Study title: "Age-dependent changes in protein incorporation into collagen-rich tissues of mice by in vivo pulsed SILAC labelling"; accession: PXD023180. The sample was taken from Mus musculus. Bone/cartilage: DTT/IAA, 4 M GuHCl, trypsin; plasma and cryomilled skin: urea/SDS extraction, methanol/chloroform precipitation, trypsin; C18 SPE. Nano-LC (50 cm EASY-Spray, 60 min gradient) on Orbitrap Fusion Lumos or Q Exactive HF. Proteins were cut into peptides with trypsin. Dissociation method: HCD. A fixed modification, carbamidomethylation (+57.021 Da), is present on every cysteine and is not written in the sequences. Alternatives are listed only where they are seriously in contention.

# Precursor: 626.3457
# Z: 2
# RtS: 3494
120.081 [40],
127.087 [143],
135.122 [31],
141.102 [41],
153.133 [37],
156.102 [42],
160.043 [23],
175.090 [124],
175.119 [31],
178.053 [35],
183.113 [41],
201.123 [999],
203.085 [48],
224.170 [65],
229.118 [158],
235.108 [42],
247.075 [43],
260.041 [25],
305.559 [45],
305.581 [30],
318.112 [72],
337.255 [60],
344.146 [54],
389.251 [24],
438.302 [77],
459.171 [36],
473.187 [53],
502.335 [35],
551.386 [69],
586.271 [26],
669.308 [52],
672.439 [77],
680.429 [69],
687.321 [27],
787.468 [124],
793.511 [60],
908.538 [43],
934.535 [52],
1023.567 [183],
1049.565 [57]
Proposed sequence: DIDDLELTLAK(+6.02)
P(correct): 99%
Chemical formula: C48[13C]6H92N12O21
Calculated mass: 1250.6701 Da
Mass error: +5.4 ppm
Share of listed intensity explained: 61%
Backbone bonds with an ion: 9 of 10
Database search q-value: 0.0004
Fragment matches:
m/z 135.122: y1-H2O
m/z 153.133: y1
m/z 201.123: a2
m/z 224.170: y2
m/z 229.118: b2
m/z 337.255: y3
m/z 344.146: b3
m/z 438.302: y4
m/z 459.171: b4
m/z 473.187: internal DDLE
m/z 551.386: y5
m/z 680.429: y6
m/z 793.511: y7
m/z 908.538: y8
m/z 1023.567: y9